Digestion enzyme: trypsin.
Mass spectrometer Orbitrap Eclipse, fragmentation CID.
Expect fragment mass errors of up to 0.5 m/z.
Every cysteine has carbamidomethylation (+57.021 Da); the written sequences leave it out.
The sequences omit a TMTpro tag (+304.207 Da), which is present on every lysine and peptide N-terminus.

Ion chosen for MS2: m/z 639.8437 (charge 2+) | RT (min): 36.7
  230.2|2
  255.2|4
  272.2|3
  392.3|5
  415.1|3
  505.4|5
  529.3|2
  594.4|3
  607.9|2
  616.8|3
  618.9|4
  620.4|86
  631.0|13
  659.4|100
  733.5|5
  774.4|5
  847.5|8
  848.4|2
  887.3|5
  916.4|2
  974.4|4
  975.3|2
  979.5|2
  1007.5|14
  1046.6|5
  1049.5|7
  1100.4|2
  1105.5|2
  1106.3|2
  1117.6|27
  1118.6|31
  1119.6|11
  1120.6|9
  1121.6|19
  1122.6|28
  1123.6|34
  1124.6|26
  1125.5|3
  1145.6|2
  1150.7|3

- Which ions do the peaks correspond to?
  272.2 -> y2, 659.4 -> y5, 774.4 -> y6, 887.3 -> y7, 392.3 -> b1, 505.4 -> b2, 620.4 -> b3, 733.5 -> b4, 847.5 -> b5, 1007.5 -> b6, 255.2 -> y2-NH3, 529.3 -> y4-NH3, 631.0 -> p-H2O++, 848.4 -> b5 M+1

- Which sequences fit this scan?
    SLDINCPR (0.99)

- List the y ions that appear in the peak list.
  y2, y5, y6 and y7.

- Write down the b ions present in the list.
  b1, b2, b3, b4, b5 and b6.